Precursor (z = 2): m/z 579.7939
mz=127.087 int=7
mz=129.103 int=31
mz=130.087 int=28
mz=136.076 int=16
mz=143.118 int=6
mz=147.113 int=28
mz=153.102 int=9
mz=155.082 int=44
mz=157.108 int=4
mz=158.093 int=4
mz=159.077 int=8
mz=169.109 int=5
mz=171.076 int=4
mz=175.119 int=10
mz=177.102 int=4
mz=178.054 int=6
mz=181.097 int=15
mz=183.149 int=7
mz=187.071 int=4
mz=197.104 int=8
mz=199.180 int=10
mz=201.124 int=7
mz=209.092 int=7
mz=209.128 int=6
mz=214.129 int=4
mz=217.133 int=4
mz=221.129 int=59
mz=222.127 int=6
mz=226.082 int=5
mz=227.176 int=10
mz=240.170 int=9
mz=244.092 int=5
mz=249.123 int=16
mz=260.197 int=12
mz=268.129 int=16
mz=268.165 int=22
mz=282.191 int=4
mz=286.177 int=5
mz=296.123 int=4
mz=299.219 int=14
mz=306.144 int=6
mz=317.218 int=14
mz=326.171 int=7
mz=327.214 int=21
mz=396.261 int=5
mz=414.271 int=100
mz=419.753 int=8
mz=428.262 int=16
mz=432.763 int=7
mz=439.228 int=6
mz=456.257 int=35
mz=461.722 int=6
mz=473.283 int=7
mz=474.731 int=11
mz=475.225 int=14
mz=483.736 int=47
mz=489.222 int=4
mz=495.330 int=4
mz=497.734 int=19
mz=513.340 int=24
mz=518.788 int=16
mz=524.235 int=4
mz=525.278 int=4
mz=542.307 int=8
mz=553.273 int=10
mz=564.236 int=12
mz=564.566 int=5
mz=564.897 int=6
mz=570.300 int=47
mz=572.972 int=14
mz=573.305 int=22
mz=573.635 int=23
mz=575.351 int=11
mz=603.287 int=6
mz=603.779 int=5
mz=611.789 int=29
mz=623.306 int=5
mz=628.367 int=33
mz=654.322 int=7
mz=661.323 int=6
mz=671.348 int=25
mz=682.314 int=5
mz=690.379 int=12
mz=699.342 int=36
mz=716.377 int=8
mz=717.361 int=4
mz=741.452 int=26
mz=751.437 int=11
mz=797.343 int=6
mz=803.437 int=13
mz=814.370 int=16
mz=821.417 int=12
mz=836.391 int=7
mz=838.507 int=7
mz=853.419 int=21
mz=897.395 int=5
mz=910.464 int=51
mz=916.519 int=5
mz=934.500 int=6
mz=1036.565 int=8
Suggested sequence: TFGYDSLTVR (90%)
Chemical formula: C52H79N13O17 | Calculated mass: 1157.5717 Da | Precursor error: +1.3 ppm | Bonds covered: 5 of 9 | Source protein: Uncharacterized protein (DDB_G0279039, Q54XC9) | Observed mass: 1157.573 Da | Stretches of unproven order: T1-F2, S6-V9
What each peak is:
136.076: immonium Y
157.108: y1-H2O
158.093: y1-NH3
175.119: y1
221.129: a2
249.123: b2
306.144: b3
575.351: y5
690.379: y6
910.464: y8

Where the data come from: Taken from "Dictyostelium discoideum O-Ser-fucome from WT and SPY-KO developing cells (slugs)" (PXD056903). The sample is from Dictyostelium discoideum. Sample details: strain: AX3; genotype: wild type; treatment: immunoprecipitation with anti-O-Ser-fucose antibody; extract: anti-FOS immunoprecipitate. Digest: trypsin. Acquired on Q Exactive Plus with HCD.